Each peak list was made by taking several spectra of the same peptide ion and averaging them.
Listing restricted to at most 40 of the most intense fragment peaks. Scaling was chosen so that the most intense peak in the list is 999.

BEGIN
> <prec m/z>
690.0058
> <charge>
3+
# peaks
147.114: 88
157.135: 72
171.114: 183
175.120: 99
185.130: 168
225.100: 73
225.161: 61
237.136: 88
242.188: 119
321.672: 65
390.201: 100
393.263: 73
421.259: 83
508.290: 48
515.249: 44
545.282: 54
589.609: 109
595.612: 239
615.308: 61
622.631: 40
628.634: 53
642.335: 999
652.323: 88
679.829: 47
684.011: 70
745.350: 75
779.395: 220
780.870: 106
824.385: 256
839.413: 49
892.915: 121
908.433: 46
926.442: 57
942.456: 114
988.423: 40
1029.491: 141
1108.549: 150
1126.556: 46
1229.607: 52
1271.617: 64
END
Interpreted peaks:
175.120 y_1 +R
545.282 y_5
642.335 y_6 +P
321.672 y_6^2+
779.395 y_7 +H
390.201 y_7^2+
942.456 y_8 +Y
1029.491 y_9 +S
515.249 y_9^2+
1229.607 y_11 +SL
615.308 y_11^2+
679.829 y_12^2+ +E
745.350 y_13^2+ +M
780.870 y_14^2+ +A
824.385 y_15^2+ +S
892.915 y_16^2+ +H
595.612 y_16^3+
628.634 y_17^3+ +V
652.323 y_18^3+ +A
185.130 b_2 +LA
421.259 b_4 +VH
508.290 b_5 +S
839.413 b_8 +AME
926.442 b_9 +S
1126.556 b_11 +LS
908.433 b_9-H2O
1108.549 b_11-H2O
1271.617 b_12-H2O
157.135 a_2
393.263 a_4
684.011 precursor-H2O^3+
171.114 int AV
225.100 int HS
237.136 int VH
Call: LAVHSAMESLSYHPNANAR
Certainty: very high, 99%
Not ruled out: n/a
Theoretical neutral mass: 2066.9956 Da

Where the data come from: Derived from Escherichia coli. Which fragmentation method? HCD.